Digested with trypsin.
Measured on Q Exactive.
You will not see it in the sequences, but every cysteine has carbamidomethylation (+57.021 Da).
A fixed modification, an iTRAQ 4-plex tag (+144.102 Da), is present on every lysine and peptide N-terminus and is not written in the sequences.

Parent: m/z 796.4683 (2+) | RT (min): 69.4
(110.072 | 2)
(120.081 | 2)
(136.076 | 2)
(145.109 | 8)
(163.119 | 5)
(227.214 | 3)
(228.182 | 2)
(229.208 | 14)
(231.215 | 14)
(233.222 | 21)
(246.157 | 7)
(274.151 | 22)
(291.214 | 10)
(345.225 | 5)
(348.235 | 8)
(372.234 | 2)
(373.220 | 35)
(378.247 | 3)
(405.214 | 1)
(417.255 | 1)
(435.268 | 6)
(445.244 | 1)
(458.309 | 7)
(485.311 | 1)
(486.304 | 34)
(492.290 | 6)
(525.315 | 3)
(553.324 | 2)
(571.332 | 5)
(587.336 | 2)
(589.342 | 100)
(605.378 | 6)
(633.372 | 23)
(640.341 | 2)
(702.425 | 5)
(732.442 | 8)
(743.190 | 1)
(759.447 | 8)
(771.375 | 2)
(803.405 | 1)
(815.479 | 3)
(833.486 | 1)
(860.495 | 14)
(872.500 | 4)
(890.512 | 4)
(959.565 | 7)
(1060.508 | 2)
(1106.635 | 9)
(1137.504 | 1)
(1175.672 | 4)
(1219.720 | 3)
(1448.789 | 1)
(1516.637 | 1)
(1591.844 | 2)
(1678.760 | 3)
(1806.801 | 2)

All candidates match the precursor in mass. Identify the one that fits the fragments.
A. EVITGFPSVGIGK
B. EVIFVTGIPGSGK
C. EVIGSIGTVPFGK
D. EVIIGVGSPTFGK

Best fit: B

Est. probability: 99%
Peaks accounted for: 120.081: immonium F | 145.109: intact tag | 246.157: a_1 | 274.151: b_1 | 291.214: y_1 | 345.225: a_2 | 348.235: y_2 | 373.220: b_2 | 405.214: internal FVTG | 417.255: y_3-18 | 435.268: y_3 | 458.309: a_3 | 486.304: b_3 | 492.290: y_4 | 571.332: y_5-18 | 589.342: y_5 | 605.378: a_4 | 633.372: b_4 | 702.425: y_6 | 732.442: b_5 | 759.447: y_7 | 815.479: b_6-18 | 833.486: b_6 | 860.495: y_8 | 872.500: b_7-18 | 890.512: b_7 | 959.565: y_9 | 1106.635: y_10 | 1219.720: y_11